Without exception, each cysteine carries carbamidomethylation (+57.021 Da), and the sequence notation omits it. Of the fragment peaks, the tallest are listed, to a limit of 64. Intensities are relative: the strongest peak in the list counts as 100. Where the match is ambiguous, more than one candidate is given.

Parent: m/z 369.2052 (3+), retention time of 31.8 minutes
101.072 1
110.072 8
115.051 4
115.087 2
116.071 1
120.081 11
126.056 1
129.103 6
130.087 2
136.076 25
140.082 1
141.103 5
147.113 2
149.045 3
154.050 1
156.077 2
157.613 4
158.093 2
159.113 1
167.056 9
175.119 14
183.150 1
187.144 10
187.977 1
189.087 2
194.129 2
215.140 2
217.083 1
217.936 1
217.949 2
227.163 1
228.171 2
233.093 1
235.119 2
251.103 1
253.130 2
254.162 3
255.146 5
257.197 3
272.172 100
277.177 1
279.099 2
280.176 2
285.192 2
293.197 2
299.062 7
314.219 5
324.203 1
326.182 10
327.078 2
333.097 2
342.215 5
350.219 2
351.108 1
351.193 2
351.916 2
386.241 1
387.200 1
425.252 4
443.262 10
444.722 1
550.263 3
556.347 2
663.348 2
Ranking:
1) K(+114.04)VTIYDPR: 99%
Modifications: a diglycine remnant of ubiquitin on K1 | Elemental formula: C49H80N14O15 | Calculated mass: 1104.5928 Da | Error: +0.9 ppm | Matched intensity: 61% | Protein match: F-box/WD repeat-containing protein 9 (FBXW9, Q5XUX1) | Location: 287-294 | Protein's organism: Homo sapiens | Residues the ladder does not order: K1-V2
Peak labels: 136.076 = Imm-Y, 158.093 = y1-NH3+, 175.119 = y1+, 187.144 = internal TI-CO, 215.140 = internal TI, 251.103 = internal YD-CO, 254.162 = y2-H2O+, 255.146 = y2-NH3+, 272.172 = y2+, 279.099 = internal YD, 314.219 = a2+, 324.203 = b2-H2O+, 342.215 = b2+, 387.200 = y3+, 425.252 = b3-H2O+, 443.262 = b3+, 550.263 = y4+, 556.347 = b4+, 663.348 = y5+

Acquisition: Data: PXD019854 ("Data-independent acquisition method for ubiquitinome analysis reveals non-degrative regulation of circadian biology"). The sample comes from Homo sapiens. Conditions of this sample: strain: U2OS; material: cells; treatment: MG132 (proteasome inhibitor); dose: 10 µM; time: 4 h; medium: DMEM with 10% fetal bovine serum; extract: diGly (K-ε-GG) antibody enrichment; fraction: pool P2. Enzymatic digestion was performed using trypsin. Instrument and fragmentation method: Q Exactive, HCD.